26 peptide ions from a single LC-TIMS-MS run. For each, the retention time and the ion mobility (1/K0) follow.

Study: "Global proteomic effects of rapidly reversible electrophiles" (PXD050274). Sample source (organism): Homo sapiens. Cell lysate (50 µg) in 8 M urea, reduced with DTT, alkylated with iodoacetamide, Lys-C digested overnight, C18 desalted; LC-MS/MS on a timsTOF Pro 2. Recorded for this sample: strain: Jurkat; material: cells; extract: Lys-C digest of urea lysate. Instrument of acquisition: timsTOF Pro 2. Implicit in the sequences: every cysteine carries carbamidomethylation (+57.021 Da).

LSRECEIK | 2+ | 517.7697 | 14.8 min | 0.834
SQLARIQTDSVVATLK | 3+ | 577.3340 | 30.6 min | 0.844
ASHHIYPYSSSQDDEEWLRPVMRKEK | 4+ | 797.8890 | 27.6 min | 0.943
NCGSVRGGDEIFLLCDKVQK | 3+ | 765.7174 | 31.1 min | 0.984
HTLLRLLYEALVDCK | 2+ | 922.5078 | 45.9 min | 1.150
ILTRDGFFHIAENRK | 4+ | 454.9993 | 27.9 min | 0.718
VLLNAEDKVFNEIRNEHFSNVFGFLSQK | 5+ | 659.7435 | 45.4 min | 0.849
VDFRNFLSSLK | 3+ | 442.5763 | 42.5 min | 0.736
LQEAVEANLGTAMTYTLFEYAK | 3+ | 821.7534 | 49.8 min | 1.058
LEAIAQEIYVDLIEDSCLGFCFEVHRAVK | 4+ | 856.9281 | 53.8 min | 1.002
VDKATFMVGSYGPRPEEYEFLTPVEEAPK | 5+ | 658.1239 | 33.5 min | 0.977
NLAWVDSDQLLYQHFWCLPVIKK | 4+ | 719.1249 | 47.0 min | 0.894
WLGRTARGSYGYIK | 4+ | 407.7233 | 24.3 min | 0.781
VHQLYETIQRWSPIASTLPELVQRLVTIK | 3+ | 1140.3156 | 52.7 min | 1.186
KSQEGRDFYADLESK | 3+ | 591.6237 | 24.6 min | 0.821
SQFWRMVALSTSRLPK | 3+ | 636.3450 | 37.5 min | 0.910
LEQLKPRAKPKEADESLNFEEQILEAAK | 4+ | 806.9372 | 33.0 min | 0.986
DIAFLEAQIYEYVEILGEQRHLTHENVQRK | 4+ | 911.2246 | 49.7 min | 1.045
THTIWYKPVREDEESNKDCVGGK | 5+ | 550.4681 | 21.0 min | 0.838
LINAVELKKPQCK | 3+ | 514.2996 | 22.1 min | 0.799
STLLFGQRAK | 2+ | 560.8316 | 24.7 min | 0.897
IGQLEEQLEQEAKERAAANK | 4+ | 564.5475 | 29.6 min | 0.811
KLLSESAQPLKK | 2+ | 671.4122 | 18.9 min | 0.971
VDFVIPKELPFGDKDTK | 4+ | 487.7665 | 37.3 min | 0.786
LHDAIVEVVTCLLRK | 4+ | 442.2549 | 44.5 min | 0.752
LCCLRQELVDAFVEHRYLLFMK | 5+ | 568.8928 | 45.7 min | 0.829